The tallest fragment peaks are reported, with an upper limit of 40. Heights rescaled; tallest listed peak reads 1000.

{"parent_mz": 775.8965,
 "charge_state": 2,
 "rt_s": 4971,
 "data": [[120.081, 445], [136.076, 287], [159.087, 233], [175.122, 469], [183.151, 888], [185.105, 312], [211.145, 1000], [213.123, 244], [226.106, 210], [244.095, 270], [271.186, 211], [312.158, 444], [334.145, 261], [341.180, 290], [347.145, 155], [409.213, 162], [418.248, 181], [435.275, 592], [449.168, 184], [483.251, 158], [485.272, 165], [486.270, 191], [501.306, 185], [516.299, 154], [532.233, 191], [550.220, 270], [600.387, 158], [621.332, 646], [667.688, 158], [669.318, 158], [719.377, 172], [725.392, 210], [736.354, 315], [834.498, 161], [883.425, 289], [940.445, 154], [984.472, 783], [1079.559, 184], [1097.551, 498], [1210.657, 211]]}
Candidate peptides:
  AGDPLITFDADFIR [0.99]
Elemental formula: C71H107N17O22
Monoisotopic mass: 1549.7777 Da
Precursor error: +0.5 ppm
Explained intensity: 40%
Source protein: PTS system mannose-specific EIIBCA component (ptsM, Q46072)
Residues: 627-640
Precursor neutral mass: 1549.778 Da
Fragment matches: 120.08 is Imm-F, 175.12 is y1, 244.10 is b3, 418.25 is y3-NH3, 435.28 is y3, 621.33 is y5, 736.35 is y6, 883.43 is y7, 984.47 is y8, 1079.56 is y9-H2O, 1097.55 is y9, 1210.66 is y10

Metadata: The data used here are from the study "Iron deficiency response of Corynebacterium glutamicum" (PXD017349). In terms of species, the sample is from Corynebacterium glutamicum ATCC 13032. The sample: strain: ATCC 13032; genotype: wild type; material: cells; medium: glucose minimal medium; time: late exponential phase; treatment: regular iron; dose: 36 µM iron. Cleaved with trypsin. Source instrument: TripleTOF 6600.